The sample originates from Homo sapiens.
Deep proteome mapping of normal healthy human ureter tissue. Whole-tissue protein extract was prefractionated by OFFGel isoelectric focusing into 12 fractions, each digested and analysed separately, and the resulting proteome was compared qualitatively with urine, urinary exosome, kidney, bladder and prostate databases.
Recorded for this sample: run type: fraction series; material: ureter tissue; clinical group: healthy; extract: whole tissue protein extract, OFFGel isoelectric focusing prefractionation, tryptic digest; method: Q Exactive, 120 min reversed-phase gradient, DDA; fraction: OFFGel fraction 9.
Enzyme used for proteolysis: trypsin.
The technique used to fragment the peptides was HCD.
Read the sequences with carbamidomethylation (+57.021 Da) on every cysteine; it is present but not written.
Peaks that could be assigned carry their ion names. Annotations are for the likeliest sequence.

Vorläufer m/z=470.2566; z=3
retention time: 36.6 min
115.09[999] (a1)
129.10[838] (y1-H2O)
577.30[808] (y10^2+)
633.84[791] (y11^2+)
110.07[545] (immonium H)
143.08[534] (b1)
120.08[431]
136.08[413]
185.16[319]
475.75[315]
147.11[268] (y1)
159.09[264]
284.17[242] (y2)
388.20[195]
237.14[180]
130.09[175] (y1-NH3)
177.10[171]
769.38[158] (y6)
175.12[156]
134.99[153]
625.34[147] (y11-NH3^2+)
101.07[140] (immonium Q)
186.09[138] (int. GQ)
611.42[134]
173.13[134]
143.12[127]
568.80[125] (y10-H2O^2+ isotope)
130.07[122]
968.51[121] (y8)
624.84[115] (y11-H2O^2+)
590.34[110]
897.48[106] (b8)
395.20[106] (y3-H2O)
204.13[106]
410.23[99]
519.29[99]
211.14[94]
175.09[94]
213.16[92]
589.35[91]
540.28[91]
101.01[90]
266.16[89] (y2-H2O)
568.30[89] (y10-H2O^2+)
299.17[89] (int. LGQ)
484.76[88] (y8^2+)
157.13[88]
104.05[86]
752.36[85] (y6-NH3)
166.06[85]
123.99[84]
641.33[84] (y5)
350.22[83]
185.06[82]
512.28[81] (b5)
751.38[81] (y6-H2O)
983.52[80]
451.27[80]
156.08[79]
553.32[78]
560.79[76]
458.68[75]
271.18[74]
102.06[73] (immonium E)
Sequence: [+43.0058]-VLGQAKQEVEHK
Reliability: very strong
Modified residues: carbamylation on the N-terminus; Chemical formula: C60H101N19O20; Theoretical neutral mass: 1407.7470 Da; Backbone bonds with an ion: 9 of 11; Source protein: Myosin-11 (MYH11, P35749); Residues: 1242-1253; Protein's organism: Homo sapiens; Observed mass: 1407.748 Da; Residues the ladder does not order: G3-Q4, V9-E10